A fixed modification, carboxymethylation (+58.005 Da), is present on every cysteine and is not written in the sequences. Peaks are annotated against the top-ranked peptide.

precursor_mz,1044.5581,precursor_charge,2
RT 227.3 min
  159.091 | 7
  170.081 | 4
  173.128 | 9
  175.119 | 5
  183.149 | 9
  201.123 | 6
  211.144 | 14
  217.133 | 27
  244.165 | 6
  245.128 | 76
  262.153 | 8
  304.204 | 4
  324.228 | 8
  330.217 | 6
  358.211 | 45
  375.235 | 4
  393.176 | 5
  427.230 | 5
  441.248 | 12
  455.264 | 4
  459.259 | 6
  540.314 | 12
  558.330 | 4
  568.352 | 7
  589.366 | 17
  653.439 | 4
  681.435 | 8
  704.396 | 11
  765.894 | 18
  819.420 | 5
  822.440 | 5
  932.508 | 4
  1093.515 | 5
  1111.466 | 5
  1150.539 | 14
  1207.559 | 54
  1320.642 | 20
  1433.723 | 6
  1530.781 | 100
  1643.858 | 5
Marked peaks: 1530.78 = y14+, 245.13 = PF internal, 1207.56 = y11+, 358.21 = y3-NH3+, 217.13 = PF-CO internal, 1320.64 = y12+, 765.89 = y14++, 589.37 = y5+, 211.14 = LP internal, 1150.54 = y10+, 540.31 = b5-H2O+, 704.40 = y6+, 183.15 = LP-CO internal, 173.13 = a2+, 324.23 = LPL internal, 681.44 = PFLPLL internal, 262.15 = y2+, 568.35 = PFLPL internal, 1433.72 = y13+, 201.12 = b2+, 175.12 = y1+, 819.42 = y7+, 1093.52 = y9+, 1643.86 = y15+, 822.44 = y15++, 427.23 = b4-H2O+, 455.26 = PFLP internal, 558.33 = b5+, 932.51 = y8+, 375.24 = y3+
Matches:
#1 TVPFLPLLGGCIDDTILSR (prob. 0.99)
Mods: only the fixed ones; Chemical formula: C94H154N22O29S; Theoretical neutral mass: 2087.0973 Da; Matched intensity: 89%; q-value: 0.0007; Protein match: Large ribosomal subunit protein uL10m (MRPL10, F7HXL7); Protein's organism: Callithrix jacchus; Order not shown by the fragments: T1-V2, P3-F4, T15-I16

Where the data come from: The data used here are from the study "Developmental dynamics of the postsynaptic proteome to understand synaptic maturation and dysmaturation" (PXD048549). Species listed for the study: Callithrix jacchus and Mus musculus. Recorded for this sample: health: normal; time: adult; extract: postsynaptic density fraction. Digestion enzyme: trypsin. Fragmentation: HCD; instrument: Q Exactive HF-X.